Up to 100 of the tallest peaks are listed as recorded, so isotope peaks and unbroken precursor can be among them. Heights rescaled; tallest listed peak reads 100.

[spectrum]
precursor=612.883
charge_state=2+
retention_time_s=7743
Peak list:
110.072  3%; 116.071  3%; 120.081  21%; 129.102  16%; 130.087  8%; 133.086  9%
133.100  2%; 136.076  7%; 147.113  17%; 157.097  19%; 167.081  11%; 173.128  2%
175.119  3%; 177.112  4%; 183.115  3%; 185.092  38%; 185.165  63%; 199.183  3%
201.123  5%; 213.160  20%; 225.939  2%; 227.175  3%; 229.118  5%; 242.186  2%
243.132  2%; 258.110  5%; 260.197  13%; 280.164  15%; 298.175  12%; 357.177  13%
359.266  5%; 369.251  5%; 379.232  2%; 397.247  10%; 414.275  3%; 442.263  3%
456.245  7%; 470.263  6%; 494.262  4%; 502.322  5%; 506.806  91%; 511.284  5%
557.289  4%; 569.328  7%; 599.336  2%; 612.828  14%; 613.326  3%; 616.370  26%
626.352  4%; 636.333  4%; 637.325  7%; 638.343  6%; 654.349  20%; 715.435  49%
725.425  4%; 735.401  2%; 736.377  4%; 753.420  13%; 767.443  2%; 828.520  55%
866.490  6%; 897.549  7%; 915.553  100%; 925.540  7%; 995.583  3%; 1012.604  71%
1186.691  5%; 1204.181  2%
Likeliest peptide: VLPSIVNE[Methyl]VLK
Probability: 90%
Elemental formula: C57H101N13O16 | Monoisotopic mass: 1223.7489 Da | Matched intensity: 81% | Bonds covered: 9 of 10 | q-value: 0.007 | Source protein: Prohibitin-2 (PHB2, P50085) | Location: 149-159 | Species: Saccharomyces cerevisiae | Observed mass: 1223.751 Da | Stretches of unproven order: V1-L2
Identified fragments: y8 at 915.553, y9 2+ at 506.806, y9 at 1012.604, a2 at 185.165, y7 at 828.520, y6 at 715.435, internal PS at 185.092, y5 at 616.370, internal PSIVNE[Methyl] at 654.349, b2 at 213.160, internal PS-CO at 157.097, y1 at 147.113, y1-H2O at 129.102, internal LPS-H2O at 280.164, internal VNE[Methyl] at 357.177, y2 at 260.197, internal LPS at 298.175, internal PS-H2O at 167.081, b4 at 397.247, y1-NH3 at 130.087, y8-H2O at 897.549, internal VNE[Methyl]V at 456.245, internal IVNE[Methyl] at 470.263, y4 at 502.322, internal NE[Methyl] at 258.110, internal SI at 201.123, a4 at 369.251, y3 at 359.266, y9-NH3 at 995.583, internal SI-H2O at 183.115, y5-NH3 at 599.336, internal E[Methyl]V at 243.132, y2-H2O at 242.186, internal SI-CO at 173.128, b4-H2O at 379.232

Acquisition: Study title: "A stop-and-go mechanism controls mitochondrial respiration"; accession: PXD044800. Organism of origin: Saccharomyces cerevisiae. Sample details: material: mitochondria. Proteolytic enzyme: trypsin. The mass spectrometer used for acquisition was Orbitrap Exploris 480.